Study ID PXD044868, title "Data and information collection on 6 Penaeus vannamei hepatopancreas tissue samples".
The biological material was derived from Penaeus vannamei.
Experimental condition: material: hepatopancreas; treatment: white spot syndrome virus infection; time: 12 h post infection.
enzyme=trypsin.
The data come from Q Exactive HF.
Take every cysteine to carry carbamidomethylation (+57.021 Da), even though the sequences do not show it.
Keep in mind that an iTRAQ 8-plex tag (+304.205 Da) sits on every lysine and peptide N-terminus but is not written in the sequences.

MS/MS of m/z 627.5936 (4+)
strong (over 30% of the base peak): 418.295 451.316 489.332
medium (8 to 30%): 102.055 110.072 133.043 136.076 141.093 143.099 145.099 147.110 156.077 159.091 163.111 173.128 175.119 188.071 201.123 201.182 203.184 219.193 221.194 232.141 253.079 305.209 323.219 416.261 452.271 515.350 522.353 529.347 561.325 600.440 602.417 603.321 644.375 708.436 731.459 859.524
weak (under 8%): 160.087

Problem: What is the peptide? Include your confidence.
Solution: LALEAGASDAVICSHWAK
Match probability: 99%

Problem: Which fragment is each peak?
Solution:
418.295  b1
451.316  y1
489.332  b2
110.072  Imm-H
731.459  b4
602.417  b3
522.353  y2
603.321  y7^2
159.091  Imm-W
102.055  Imm-E
708.436  y3
859.524  b6
133.043  Imm-C(cam)